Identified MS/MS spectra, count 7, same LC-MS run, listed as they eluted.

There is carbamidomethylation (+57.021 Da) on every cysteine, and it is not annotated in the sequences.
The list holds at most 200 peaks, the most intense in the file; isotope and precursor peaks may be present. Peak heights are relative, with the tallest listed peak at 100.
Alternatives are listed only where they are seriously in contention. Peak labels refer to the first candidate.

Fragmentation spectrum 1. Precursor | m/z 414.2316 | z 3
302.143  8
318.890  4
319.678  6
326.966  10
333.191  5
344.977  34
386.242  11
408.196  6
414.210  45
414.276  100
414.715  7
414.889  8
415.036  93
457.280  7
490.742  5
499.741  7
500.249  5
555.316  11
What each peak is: 386.242: y4, 457.280: y5, 555.316: b5, 319.678: b6-H2O(2+)
Candidate: MARPVTQAPAAK
Assignment confidence: 0.90
Mass error: -2.3 ppm
Explained intensity: 10%
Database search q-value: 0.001
Order not fixed by the main ion series: M1-V5, T6-Q7, P9-K12

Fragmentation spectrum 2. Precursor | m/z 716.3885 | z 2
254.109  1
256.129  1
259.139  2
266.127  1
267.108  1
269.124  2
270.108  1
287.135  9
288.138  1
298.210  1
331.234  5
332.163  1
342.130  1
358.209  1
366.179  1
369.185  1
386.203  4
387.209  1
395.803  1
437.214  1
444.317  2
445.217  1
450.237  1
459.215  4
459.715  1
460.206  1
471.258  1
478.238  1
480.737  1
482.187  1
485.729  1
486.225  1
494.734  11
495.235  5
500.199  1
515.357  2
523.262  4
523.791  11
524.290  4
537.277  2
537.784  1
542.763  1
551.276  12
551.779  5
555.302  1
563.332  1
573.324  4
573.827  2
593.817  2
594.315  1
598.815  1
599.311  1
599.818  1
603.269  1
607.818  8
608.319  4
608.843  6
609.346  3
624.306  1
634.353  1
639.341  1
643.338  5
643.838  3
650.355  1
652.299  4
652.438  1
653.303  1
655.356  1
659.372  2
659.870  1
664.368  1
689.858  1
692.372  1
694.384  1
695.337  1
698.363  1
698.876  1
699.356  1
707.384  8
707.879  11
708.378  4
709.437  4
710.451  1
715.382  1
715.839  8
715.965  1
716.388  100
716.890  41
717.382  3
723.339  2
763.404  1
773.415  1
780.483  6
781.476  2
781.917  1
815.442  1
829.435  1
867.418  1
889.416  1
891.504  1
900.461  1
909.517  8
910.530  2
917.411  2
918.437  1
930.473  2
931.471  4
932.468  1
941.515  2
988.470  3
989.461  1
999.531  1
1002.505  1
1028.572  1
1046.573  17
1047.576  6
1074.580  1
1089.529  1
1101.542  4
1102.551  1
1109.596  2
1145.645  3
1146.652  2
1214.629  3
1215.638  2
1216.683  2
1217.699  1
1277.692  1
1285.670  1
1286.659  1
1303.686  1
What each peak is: 331.234: y3, 444.317: y4, 515.357: y5, 709.437: y7, 780.483: y8, 909.517: y9, 1046.573: y10, 523.791: y10(2+), 1145.645: y11, 573.324: y11(2+), 1216.683: y12, 608.843: y12(2+), 659.372: y13(2+), 287.135: b3, 386.203: b4, 523.262: b5, 652.299: b6, 723.339: b7, 917.411: b9, 459.215: b9(2+), 988.470: b10, 494.734: b10(2+), 1101.542: b11, 551.276: b11(2+), 1214.629: b12, 607.818: b12(2+), 1285.670: b13, 643.338: b13(2+), 891.504: y9-H2O, 1028.572: y10-H2O, 650.355: y13-H2O(2+), 269.124: b3-H2O, 270.108: b3-NH3, 485.729: b10-H2O(2+), 486.225: b10-NH3(2+), 542.763: b11-NH3(2+), 598.815: b12-H2O(2+), 259.139: a3, 358.209: a4, 624.306: a6, 707.384: parent-H2O(2+), 707.879: parent-NH3(2+), 716.388: parent(2+), 266.127: int. AGH, 267.108: int. HE, 298.210: int. ALL, 366.179: int. VHE, 437.214: int. AVHE, 288.138: b3 isotope, 387.209: b4 isotope, 459.715: b9(2+) isotope, 495.235: b10(2+) isotope, 524.290: y10(2+) isotope, 551.779: b11(2+) isotope, 573.827: y11(2+) isotope, 599.311: b12-H2O(2+) isotope, 599.818: b12-H2O(2+) 2nd isotope, 608.319: b12(2+) isotope, 609.346: y12(2+) isotope, 643.838: b13(2+) isotope, 653.303: b6 isotope, 659.870: y13(2+) isotope, 708.378: parent-NH3(2+) isotope, 716.890: parent(2+) isotope, 1047.576: y10 isotope, 1102.551: b11 isotope, 1146.652: y11 isotope, 1215.638: b12 isotope
Candidate: NTAVHEAGHALLAK
Assignment confidence: 0.99
Mass error: -0.4 ppm
Explained intensity: 84%
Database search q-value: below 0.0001
Protein: ATP-dependent zinc metalloprotease FtsH (ftsH, Q1D491)
Order not fixed by the main ion series: G8-H9

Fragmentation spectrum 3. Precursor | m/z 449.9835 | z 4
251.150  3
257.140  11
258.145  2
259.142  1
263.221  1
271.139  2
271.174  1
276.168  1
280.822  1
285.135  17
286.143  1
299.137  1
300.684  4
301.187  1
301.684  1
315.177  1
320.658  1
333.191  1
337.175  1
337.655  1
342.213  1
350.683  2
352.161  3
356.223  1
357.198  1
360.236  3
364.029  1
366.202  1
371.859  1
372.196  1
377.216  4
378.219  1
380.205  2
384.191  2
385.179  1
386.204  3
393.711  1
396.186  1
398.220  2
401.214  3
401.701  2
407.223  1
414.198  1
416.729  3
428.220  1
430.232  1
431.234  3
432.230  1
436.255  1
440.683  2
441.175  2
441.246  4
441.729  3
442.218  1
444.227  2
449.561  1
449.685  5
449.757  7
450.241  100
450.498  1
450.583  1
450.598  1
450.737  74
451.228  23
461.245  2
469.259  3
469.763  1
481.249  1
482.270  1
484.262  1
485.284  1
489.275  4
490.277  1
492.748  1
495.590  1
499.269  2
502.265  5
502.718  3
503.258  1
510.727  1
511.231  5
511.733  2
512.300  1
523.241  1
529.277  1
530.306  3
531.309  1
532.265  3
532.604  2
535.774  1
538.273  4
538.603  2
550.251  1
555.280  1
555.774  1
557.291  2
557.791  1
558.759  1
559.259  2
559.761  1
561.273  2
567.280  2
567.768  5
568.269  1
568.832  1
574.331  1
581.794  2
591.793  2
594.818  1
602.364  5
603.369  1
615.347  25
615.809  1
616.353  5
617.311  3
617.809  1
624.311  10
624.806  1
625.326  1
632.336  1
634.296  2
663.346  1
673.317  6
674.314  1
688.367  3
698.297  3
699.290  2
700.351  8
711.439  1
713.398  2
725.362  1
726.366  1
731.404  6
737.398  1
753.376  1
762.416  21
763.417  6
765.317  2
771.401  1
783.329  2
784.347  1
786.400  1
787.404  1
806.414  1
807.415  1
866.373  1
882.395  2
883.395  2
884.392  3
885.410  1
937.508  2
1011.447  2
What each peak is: 360.236: y3, 489.275: y4, 602.364: y5, 731.404: y6, 366.202: y6(2+), 594.818: y11(2+), 663.346: y12(2+), 538.273: y15(3+), 713.398: y6-H2O, 357.198: y6-H2O(2+), 407.223: y7-NH3(2+), 557.291: y10-H2O(2+), 490.277: y4 isotope, 538.603: y15(3+) isotope, 557.791: y10-H2O(2+) isotope, 603.369: y5 isotope
Candidate: AIEASHGATEVEIEGKR
Assignment confidence: 0.90
Mass error: -0.9 ppm
Explained intensity: 6%
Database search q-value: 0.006
Protein: Aminotransferase, class II (MXAN_3748, Q1D5Z3)
Order not fixed by the main ion series: A1-I2, E3-S5, G7-V11, G15-R17
Probable second peptide in the scan: LIGADEGPK, 2+, precursor 450.24. Ions: 301.187: y3, 430.232: y4, 673.317: y7, 753.376: b8, 786.400: y8

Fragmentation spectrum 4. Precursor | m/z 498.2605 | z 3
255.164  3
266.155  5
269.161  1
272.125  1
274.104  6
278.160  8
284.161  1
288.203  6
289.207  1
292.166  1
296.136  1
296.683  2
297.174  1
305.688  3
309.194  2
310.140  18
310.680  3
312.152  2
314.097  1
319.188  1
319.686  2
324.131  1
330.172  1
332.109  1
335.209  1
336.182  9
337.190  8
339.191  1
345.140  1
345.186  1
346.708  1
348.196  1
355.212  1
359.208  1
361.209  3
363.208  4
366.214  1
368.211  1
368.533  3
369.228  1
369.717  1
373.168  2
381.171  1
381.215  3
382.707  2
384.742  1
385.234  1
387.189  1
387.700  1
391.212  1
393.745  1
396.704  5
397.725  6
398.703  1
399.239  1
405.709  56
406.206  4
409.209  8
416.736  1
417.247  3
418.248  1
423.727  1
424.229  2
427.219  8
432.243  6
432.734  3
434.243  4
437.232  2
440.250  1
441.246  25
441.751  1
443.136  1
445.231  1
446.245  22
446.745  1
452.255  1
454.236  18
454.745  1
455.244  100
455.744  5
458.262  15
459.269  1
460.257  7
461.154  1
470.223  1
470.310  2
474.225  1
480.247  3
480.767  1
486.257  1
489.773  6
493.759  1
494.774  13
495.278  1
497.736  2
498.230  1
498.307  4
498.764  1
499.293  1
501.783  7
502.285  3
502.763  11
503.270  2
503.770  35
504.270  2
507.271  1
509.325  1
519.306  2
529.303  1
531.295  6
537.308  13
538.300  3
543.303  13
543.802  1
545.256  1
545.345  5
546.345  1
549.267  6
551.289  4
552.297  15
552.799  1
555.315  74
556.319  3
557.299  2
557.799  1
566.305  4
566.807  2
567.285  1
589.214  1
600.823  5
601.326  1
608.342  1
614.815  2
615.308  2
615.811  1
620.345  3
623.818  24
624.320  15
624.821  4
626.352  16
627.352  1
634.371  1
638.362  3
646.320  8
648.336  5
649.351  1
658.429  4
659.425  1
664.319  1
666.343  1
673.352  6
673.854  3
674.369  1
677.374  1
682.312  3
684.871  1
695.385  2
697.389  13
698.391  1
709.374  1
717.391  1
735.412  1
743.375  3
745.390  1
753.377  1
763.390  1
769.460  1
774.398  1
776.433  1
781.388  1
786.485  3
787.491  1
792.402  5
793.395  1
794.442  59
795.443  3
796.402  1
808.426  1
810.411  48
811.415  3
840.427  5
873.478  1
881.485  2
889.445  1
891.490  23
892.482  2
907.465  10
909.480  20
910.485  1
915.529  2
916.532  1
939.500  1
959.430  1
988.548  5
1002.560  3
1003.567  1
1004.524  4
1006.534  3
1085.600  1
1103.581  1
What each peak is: 288.203: y2, 417.247: y3, 545.345: y4, 658.429: y5, 786.485: y6, 393.745: y6(2+), 915.529: y7, 1002.560: y8, 501.783: y8(2+), 566.305: y9(2+), 623.818: y10(2+), 673.352: y11(2+), 399.239: y3-H2O, 769.460: y6-NH3, 384.742: y6-H2O(2+), 385.234: y6-NH3(2+), 557.299: y9-H2O(2+), 614.815: y10-H2O(2+), 615.308: y10-NH3(2+), 289.207: y2 isotope, 418.248: y3 isotope, 502.285: y8(2+) isotope, 546.345: y4 isotope, 557.799: y9-H2O(2+) isotope, 566.807: y9(2+) isotope, 615.811: y10-NH3(2+) isotope, 624.320: y10(2+) isotope, 624.821: y10(2+) 2nd isotope, 673.854: y11(2+) isotope, 787.491: y6 isotope, 916.532: y7 isotope, 1003.567: y8 isotope
Candidate: FVDESEQIKELR
Assignment confidence: 0.90
Mass error: +1.8 ppm
Explained intensity: 11%
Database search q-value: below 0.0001
Protein: FHA domain/tetratricopeptide repeat protein (MXAN_2520, Q1D9D4)
Order not fixed by the main ion series: L11-R12

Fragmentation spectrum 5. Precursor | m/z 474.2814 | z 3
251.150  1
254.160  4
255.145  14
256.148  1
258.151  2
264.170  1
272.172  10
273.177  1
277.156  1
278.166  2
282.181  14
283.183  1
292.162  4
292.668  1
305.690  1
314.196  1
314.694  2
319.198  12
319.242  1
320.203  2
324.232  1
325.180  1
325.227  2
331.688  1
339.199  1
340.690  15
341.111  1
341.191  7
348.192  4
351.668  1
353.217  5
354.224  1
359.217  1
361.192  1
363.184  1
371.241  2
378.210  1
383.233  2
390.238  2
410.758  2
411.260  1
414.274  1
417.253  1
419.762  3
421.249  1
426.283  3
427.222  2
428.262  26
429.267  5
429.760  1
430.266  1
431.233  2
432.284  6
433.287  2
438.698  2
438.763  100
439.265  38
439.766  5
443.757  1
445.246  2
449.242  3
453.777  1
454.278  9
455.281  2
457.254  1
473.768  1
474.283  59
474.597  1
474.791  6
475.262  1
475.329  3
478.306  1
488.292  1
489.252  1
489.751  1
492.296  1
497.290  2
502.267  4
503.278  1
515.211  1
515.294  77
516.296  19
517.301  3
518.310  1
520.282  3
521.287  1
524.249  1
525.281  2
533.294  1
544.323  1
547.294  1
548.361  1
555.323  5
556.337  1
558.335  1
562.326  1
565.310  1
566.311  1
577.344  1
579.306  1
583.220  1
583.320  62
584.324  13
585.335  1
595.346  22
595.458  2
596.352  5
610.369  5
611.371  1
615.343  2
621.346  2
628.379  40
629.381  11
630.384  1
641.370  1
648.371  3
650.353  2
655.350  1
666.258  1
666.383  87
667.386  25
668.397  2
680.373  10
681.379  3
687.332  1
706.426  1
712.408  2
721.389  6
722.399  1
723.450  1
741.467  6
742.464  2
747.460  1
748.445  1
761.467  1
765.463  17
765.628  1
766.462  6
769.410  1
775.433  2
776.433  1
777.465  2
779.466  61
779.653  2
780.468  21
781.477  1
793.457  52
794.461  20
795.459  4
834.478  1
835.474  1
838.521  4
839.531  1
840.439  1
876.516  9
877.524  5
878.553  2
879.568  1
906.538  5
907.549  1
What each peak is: 272.172: y2, 371.241: y3, 428.262: y4, 515.294: y5, 258.151: y5(2+), 628.379: y6, 314.694: y6(2+), 741.467: y7, 838.521: y8, 419.762: y8(2+), 254.160: b2, 454.278: b4, 583.320: b5, 292.162: b5(2+), 680.373: b6, 340.690: b6(2+), 793.457: b7, 906.538: b8, 453.777: b8(2+), 497.290: b9(2+), 255.145: y2-NH3, 610.369: y6-H2O, 305.690: y6-H2O(2+), 723.450: y7-H2O, 410.758: y8-H2O(2+), 565.310: b5-H2O, 331.688: b6-H2O(2+), 615.343: b12-NH3(2+), 426.283: a4, 555.323: a5, 765.463: a7, 474.283: parent(3+), 411.260: int. PLLS, 427.222: int. PSLE, 256.148: y2-NH3 isotope, 273.177: y2 isotope, 341.191: b6(2+) isotope, 429.267: y4 isotope, 455.281: b4 isotope, 516.296: y5 isotope, 517.301: y5 2nd isotope, 566.311: b5-H2O isotope, 584.324: b5 isotope, 611.371: y6-H2O isotope, 629.381: y6 isotope, 630.384: y6 2nd isotope, 681.379: b6 isotope, 766.462: a7 isotope, 794.461: b7 isotope, 795.459: b7 2nd isotope, 839.531: y8 isotope, 907.549: b8 isotope
Candidate: RPSLEPLLSGVPR
Assignment confidence: 0.99
Mass error: +1.8 ppm
Explained intensity: 50%
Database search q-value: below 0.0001
Protein: L-seryl-tRNA(Sec) selenium transferase (selA, Q1D729)
Order not fixed by the main ion series: R1-P2, S3-L4, P12-R13

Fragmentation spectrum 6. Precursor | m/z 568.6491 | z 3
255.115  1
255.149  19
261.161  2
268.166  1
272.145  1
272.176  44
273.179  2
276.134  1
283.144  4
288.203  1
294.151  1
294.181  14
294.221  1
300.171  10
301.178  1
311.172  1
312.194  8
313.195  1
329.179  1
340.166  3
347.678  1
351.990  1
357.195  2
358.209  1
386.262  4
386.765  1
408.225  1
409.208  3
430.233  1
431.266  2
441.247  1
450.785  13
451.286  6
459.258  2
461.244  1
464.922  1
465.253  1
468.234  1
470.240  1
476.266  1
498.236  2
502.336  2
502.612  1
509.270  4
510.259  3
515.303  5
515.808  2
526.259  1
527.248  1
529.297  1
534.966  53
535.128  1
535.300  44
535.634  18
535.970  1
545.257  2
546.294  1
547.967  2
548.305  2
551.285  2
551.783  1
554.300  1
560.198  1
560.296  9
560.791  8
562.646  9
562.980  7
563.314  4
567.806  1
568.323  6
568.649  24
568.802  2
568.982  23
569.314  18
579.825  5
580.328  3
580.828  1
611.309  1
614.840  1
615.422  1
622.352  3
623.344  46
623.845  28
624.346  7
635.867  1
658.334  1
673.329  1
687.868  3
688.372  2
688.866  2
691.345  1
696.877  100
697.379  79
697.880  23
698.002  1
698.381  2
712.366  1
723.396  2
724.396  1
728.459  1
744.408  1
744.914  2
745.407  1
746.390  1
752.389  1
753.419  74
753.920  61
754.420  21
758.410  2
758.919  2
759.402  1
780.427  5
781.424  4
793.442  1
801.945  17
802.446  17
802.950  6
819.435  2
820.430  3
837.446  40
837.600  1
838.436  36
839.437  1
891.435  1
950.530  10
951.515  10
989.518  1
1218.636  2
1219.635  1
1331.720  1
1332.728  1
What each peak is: 288.203: y2, 502.336: y4, 615.422: y5, 386.262: y6(2+), 450.785: y7(2+), 515.303: y8(2+), 579.825: y9(2+), 623.344: y10(2+), 696.877: y11(2+), 464.922: y11(3+), 753.419: y12(2+), 502.612: y12(3+), 801.945: y13(2+), 534.966: y13(3+), 312.194: b3, 459.258: b4, 546.294: b5, 545.257: b9(2+), 614.840: y10-NH3(2+), 687.868: y11-H2O(2+), 744.408: y12-H2O(2+), 744.914: y12-NH3(2+), 793.442: y13-NH3(2+), 294.181: b3-H2O, 441.247: b4-H2O, 431.266: a4, 562.646: parent-H2O(3+), 568.649: parent(3+), 261.161: int. LF, 358.209: int. PLF, 313.195: b3 isotope, 386.765: y6(2+) isotope, 451.286: y7(2+) isotope, 465.253: y11(3+) isotope, 515.808: y8(2+) isotope, 535.300: y13(3+) isotope, 535.634: y13(3+) 2nd isotope, 535.970: y13(3+) 3rd isotope, 562.980: parent-H2O(3+) isotope, 563.314: parent-H2O(3+) 2nd isotope, 568.982: parent(3+) isotope, 569.314: parent(3+) 2nd isotope, 580.328: y9(2+) isotope, 580.828: y9(2+) 2nd isotope, 623.845: y10(2+) isotope, 624.346: y10(2+) 2nd isotope, 688.372: y11-H2O(2+) isotope, 697.379: y11(2+) isotope, 697.880: y11(2+) 2nd isotope, 698.381: y11(2+) 3rd isotope, 753.920: y12(2+) isotope, 754.420: y12(2+) 2nd isotope, 802.446: y13(2+) isotope, 802.950: y13(2+) 2nd isotope
Candidate: TPLFSEEERLTLIR
Assignment confidence: 0.99
Mass error: +0.1 ppm
Explained intensity: 73%
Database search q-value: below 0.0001
Protein: Phosphopantetheine adenylyltransferase (coaD, Q1D6Z1)
Order not fixed by the main ion series: T11-L12, I13-R14
Probable second peptide in the scan: WLGGTLTNFK, 2+, precursor 568.81. Ions: 300.171: b2, 408.225: y3, 509.270: y4, 622.352: y5, 780.427: y7, 837.446: y8, 950.530: y9

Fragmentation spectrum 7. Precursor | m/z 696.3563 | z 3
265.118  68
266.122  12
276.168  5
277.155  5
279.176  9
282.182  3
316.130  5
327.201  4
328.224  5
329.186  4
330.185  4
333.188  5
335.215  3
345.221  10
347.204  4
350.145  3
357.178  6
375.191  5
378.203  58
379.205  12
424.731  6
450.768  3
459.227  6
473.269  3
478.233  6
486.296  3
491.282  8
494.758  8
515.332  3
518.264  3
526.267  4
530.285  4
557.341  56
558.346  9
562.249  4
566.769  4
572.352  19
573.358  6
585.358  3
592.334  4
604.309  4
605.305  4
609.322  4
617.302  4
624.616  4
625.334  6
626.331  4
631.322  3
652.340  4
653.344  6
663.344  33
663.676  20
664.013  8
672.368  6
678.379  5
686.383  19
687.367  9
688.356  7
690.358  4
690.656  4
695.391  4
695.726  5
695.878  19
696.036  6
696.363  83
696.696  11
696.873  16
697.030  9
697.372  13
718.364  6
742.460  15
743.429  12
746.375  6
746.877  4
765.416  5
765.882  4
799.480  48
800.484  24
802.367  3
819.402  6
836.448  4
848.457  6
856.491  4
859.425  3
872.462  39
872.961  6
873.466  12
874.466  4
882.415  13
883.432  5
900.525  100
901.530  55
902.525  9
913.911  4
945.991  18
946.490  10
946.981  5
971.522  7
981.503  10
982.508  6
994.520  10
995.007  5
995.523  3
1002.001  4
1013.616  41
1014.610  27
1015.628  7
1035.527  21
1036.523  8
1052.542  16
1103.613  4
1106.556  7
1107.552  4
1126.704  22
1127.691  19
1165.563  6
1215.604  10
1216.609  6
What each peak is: 276.168: y2, 347.204: y3, 557.341: y5, 279.176: y5(2+), 686.383: y6, 872.462: y7, 1035.527: y8, 518.264: y8(2+), 1106.556: y9, 357.178: b4, 981.503: b11, 1052.542: b12, 1215.604: b13, 663.344: b8-H2O, 690.358: parent-H2O(3+), 282.182: int. PIA, 526.267: int. WEPI, 558.346: y5 isotope, 873.466: y7 isotope, 874.466: y7 2nd isotope, 982.508: b11 isotope, 1036.523: y8 isotope, 1107.552: y9 isotope, 1216.609: b13 isotope
Candidate: IGADPLGGSNVAYWEPIATR
Assignment confidence: 0.90
Mass error: -0.6 ppm
Explained intensity: 21%
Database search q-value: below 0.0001
Protein: Phosphoglucomutase (pgm, Q1D2S8)
Order not fixed by the main ion series: I1-D4, P5-V11, P16-I17, T19-R20
Probable second peptide in the scan: TYLITGGLGGIGLR, 2+, precursor 695.91. Ions: 265.118: b2, 378.203: b3, 515.332: y5, 572.352: y6, 592.334: b5, 742.460: y8, 799.480: y9, 900.525: y10, 1013.616: y11, 1103.613: b12

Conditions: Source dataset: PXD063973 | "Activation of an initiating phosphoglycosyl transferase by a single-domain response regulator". The sample under study is from Myxococcus xanthus DK 1622. The sample: strain: DK1622 background; material: cells. The digesting enzyme was trypsin. The mass spectrometer used was Orbitrap Exploris 480, with HCD as the fragmentation method.